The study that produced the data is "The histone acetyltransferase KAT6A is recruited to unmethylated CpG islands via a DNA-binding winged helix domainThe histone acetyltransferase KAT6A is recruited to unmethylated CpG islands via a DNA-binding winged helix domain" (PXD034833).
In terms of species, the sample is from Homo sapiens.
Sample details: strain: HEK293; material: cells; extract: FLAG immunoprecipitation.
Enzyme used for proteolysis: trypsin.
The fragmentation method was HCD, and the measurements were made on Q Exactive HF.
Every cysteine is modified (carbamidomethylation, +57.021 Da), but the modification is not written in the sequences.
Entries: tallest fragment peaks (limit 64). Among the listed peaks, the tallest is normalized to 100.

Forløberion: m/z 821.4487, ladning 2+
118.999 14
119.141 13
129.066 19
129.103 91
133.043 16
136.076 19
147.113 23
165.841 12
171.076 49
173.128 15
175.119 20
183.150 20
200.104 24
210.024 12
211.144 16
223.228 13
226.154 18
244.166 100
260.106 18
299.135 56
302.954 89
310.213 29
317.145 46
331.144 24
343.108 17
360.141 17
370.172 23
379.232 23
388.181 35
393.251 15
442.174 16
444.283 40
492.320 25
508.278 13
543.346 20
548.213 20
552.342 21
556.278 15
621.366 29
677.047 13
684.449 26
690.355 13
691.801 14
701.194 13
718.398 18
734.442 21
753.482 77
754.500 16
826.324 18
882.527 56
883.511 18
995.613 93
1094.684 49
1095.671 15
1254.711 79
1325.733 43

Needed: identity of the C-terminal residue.
Lysine [K].

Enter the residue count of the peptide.
15 residues long.

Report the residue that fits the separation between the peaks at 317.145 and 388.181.
A gap of 71.036 fits alanine (A), residue mass 71.037.

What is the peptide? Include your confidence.
STQACVIEPIVSIPK (prob. 0.99)

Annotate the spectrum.
  244.166 y2
  995.613 y9
  129.103 y1-H2O
  1254.711 y11
  753.482 y7
  299.135 b3-H2O
  882.527 y8
  171.076 b2-H2O
  1094.684 y10
  317.145 b3
  1325.733 y12
  444.283 y4
  388.181 b4
  310.213 PIV internal
  331.144 ACV internal
  200.104 QA internal
  147.113 y1
  370.172 b4-H2O
  183.150 PI-CO internal
  548.213 b5
  543.346 y5
  718.398 y13-H2O^2+
  226.154 y2-H2O
  260.106 CV internal
  133.043 Imm-C(cam)
  211.144 PI internal